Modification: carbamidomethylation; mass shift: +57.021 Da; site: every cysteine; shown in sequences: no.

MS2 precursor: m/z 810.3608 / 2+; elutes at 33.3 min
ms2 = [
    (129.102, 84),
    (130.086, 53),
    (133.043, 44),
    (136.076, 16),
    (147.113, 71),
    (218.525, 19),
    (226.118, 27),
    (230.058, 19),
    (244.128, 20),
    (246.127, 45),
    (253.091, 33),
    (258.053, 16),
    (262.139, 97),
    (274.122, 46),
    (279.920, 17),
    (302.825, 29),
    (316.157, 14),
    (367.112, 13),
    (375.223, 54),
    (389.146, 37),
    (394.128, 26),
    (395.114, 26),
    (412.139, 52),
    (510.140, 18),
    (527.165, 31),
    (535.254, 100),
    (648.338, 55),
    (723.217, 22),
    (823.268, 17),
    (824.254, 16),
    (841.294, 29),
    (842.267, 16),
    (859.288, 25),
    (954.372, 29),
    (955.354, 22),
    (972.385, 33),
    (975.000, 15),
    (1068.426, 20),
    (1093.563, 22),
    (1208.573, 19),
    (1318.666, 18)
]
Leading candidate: CNHDSGSTIICLDK 0.99
Modified residues: only the fixed ones
Molecular formula: C64H106N20O25S2
Calculated monoisotopic mass: 1618.7079 Da
Explained intensity: 82%
Backbone bonds with an ion: 8 of 13
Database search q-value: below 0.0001
Species: Proteus mirabilis
Precursor neutral mass: 1618.707 Da
Peak assignments: 147.113 y1 | 262.139 y2 | 375.223 y3 | 535.254 y4 | 648.338 y5 | 1093.563 y10 | 1208.573 y11 | 412.139 b3 | 527.165 b4 | 859.288 b8 | 972.385 b9 | 129.102 y1-H2O | 130.086 y1-NH3 | 244.128 y2-H2O | 258.053 b2-NH3 | 394.128 b3-H2O | 395.114 b3-NH3 | 510.140 b4-NH3 | 841.294 b8-H2O | 842.267 b8-NH3 | 954.372 b9-H2O | 955.354 b9-NH3 | 1068.426 b10-NH3 | 133.043 a1 | 246.127 internal-IC-CO | 253.091 internal-HD | 274.122 internal-IC | 389.146 internal-CLD

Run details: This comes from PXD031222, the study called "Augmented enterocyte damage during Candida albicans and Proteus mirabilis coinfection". The study's record names Candida albicans and Proteus mirabilis HI4320. The sample: strain: HI4320; medium: KBM cell culture medium; treatment: none (unconditioned medium); time: 5 h. Proteolysis was carried out with trypsin. Which instrument? Q Exactive HF.